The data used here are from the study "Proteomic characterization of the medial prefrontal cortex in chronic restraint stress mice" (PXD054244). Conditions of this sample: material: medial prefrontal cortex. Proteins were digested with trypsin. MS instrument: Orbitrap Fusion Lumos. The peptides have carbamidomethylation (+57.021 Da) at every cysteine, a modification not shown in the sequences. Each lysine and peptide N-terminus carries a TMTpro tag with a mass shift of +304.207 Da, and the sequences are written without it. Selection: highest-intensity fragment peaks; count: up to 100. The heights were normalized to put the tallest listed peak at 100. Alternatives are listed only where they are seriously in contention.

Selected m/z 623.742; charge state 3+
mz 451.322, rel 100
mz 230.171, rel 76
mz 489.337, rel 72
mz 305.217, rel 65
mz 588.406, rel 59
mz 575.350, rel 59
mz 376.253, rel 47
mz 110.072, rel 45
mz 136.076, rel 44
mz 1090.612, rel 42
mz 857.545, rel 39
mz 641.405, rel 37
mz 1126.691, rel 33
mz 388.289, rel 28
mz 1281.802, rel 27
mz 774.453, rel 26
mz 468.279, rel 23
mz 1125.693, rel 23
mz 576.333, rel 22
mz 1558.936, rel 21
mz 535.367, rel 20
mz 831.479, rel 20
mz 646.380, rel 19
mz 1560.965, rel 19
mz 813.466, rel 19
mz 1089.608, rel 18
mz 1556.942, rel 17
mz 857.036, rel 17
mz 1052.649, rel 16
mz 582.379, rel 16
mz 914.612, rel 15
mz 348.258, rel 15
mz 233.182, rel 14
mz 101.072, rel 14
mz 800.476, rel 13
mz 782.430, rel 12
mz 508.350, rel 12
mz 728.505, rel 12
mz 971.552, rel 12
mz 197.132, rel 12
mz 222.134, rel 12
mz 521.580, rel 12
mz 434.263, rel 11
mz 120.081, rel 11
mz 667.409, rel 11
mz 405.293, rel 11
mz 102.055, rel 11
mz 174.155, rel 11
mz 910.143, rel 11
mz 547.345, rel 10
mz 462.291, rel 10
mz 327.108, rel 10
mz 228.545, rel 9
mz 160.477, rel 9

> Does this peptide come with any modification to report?
No.

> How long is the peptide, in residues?
Length: 9 residues.

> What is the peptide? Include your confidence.
ALVPDSVKK
Conf.: 0.99

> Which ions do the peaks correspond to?
305.217 = tag ion | 348.258 = a1 | 376.253 = b1 | 451.322 = y1 | 489.337 = b2 | 535.367 = y4 2+ | 588.406 = b3 | 641.405 = y6 2+ | 1281.802 = y6